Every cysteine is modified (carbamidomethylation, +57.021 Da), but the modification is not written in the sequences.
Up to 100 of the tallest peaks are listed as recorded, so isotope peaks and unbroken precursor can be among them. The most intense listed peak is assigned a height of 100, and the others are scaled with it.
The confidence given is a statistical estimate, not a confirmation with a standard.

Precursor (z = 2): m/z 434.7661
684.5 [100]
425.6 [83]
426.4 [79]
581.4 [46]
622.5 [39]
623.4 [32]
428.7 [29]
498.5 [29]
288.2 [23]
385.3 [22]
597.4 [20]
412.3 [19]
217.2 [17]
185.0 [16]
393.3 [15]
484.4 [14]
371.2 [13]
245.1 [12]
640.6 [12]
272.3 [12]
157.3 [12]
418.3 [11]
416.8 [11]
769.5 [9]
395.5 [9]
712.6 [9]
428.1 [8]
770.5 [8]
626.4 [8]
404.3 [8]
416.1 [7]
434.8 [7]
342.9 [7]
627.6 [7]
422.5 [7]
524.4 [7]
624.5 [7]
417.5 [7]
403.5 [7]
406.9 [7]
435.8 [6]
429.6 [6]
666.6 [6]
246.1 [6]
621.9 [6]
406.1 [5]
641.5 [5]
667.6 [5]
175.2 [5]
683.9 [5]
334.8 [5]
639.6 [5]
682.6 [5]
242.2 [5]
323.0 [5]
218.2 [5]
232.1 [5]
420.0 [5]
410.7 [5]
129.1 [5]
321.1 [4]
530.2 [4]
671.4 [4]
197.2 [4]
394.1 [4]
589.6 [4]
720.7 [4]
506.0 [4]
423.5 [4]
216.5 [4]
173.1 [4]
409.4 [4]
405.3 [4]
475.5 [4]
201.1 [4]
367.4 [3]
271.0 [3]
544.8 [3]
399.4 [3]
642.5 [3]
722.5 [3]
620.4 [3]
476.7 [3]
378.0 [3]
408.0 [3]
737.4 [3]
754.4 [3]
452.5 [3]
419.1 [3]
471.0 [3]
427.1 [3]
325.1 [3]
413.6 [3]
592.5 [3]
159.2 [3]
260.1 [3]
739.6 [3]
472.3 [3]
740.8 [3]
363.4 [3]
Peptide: AIGEIIPR
Estimated confidence: 99%
Elemental formula: C39H69N11O11; Calculated monoisotopic mass: 867.5178 Da; Matched intensity: 30%; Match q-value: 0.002
Peak labels: 684.5 -> y6 | 425.6 -> p-H2O++ | 498.5 -> y4 | 385.3 -> y3 | 597.4 -> b6 | 484.4 -> b5 | 371.2 -> b4 | 272.3 -> y2 | 157.3 -> a2 | 175.2 -> y1 | 242.2 -> b3

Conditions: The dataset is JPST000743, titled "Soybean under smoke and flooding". Sample conditions: organism: Glycine max. Proteins were digested with trypsin. Mass spectrometer: LTQ Orbitrap. MS2 resolution: low (0.5 m/z tolerance).